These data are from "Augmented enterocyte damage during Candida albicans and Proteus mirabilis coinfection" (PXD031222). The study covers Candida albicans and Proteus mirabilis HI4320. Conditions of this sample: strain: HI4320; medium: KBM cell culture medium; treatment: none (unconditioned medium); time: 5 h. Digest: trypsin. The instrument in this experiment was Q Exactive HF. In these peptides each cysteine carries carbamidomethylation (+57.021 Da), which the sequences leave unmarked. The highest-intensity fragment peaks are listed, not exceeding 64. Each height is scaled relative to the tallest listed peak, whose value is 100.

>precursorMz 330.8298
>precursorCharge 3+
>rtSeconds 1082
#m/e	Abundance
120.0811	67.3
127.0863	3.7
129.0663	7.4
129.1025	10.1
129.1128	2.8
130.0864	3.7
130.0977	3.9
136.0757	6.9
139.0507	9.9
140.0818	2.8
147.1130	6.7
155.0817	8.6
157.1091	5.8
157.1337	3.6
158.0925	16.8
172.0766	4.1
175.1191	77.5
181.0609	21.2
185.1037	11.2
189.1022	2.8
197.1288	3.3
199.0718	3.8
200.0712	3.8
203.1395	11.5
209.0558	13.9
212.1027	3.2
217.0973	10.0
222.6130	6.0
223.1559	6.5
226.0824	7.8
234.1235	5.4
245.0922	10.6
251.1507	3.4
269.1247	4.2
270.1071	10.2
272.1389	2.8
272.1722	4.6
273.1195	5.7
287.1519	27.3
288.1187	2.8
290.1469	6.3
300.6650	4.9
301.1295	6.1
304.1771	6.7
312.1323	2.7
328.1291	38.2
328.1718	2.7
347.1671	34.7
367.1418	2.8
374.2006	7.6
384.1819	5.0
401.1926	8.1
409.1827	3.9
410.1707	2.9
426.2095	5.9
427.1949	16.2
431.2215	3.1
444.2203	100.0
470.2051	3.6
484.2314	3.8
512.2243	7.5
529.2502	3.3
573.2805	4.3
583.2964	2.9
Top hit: ENFRPGDR [99%]
Formula: C41H63N15O14; Mass error: -0.3 ppm; Share of listed intensity explained: 58%; Protein match: Transcription termination/antitermination protein NusA (nusA, B4F2B8); Position in protein: 171-178; Neutral mass: 989.468 Da
Matched peaks: y1 +R = 175.1191; y2 +D = 290.1469; y3 +G = 347.1671; y4 +P = 444.2203; y4^2+ = 222.6130; y5^2+ +R = 300.6650; y6^2+ +F = 374.2006; y7^2+ +N = 431.2215; y1-H2O = 157.1091; y1-NH3 = 158.0925; y2-H2O = 272.1389; y2-NH3 = 273.1195; y4-H2O = 426.2095; y4-NH3 = 427.1949; y5-NH3 = 583.2964; b2-H2O = 226.0824; b4-H2O = 529.2502; int. PG-CO = 127.0863; int. PG = 155.0817; int. PGD = 270.1071; int. FR = 304.1771; imm F = 120.0811; imm R = 129.1128